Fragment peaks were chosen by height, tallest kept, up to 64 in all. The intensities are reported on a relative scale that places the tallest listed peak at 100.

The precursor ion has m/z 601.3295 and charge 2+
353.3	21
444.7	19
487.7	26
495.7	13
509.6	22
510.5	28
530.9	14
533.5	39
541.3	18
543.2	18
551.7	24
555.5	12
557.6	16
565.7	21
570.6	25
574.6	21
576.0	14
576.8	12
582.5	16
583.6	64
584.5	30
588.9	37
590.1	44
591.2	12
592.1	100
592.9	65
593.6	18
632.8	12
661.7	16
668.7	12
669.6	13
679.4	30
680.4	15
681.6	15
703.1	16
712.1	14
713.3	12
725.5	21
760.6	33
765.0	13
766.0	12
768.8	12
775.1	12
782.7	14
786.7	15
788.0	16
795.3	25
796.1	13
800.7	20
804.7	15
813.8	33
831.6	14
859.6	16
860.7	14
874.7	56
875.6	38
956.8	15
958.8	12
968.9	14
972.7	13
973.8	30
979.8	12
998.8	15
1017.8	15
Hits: {"DLVNGAVLESGK": "strong"}
Explained intensity: 18%
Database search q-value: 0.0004
Observed mass: 1200.644 Da
Residues whose order the peaks leave open: D1-L2, G5-A6, L8-S10, G11-K12
Fragment matches:
- y10^2+, 487.7
- y5, 533.5
- b6, 570.6
- y8, 760.6
- y9, 874.7
- y9 isotope, 875.6
- y10, 973.8
- b10, 998.8

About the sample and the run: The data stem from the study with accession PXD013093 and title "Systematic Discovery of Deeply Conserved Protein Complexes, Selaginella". Sample species: Selaginella moellendorffii. Co-fractionation mass spectrometry of a native protein extract from the spike moss Selaginella moellendorffii to discover conserved protein complexes. One extract from green tissue was separated by size exclusion chromatography and by a triple-column ion exchange series, and each fraction was analysed by LC-MS/MS. Recorded for this sample: run type: fraction series; material: green tissue; extract: native protein extract, size exclusion chromatography; fraction: SEC fraction 06. The digest was prepared with trypsin. Instrument: Orbitrap Fusion Lumos. The fragment scans are low resolution (about ±0.5 m/z).